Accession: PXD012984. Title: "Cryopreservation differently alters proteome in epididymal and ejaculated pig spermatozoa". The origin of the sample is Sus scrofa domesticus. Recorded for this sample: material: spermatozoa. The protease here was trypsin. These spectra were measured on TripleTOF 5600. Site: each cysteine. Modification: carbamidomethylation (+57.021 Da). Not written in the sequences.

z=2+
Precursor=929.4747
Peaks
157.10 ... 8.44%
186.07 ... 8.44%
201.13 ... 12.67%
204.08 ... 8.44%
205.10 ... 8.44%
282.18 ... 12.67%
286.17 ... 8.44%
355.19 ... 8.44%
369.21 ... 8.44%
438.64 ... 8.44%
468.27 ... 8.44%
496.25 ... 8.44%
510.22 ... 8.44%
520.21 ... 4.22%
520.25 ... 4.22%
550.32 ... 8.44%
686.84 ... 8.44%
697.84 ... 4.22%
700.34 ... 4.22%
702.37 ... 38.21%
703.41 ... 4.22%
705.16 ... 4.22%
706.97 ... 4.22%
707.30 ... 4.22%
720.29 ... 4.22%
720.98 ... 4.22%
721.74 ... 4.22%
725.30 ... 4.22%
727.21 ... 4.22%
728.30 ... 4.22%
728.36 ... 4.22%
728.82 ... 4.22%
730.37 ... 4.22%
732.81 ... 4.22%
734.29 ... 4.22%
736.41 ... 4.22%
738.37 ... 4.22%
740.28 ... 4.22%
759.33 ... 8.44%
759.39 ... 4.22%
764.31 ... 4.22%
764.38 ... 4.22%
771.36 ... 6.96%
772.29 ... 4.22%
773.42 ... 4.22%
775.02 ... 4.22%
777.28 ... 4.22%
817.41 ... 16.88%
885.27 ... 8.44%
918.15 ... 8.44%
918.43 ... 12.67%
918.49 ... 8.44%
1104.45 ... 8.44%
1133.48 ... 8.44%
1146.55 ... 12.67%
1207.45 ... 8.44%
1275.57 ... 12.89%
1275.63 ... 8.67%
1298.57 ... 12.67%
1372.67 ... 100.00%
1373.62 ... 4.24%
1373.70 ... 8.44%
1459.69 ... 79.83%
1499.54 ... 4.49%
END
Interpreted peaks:
1372.67: y12
1459.69: y13
702.37: y6
817.41: y7
201.13: b2
282.18: b3-H2O
1146.55: y10
1275.63: y11
468.27: b5-H2O
686.84: y12^2
771.36: y14-NH3^2
Call: LSVVSPEDLTDPTVTER - 90%
Chemical formula: C79H132N20O31; Mass error: -1.0 ppm; Bond coverage: 7 of 16; Residues the ladder does not order: L1-S2, D8-T10, P12-R17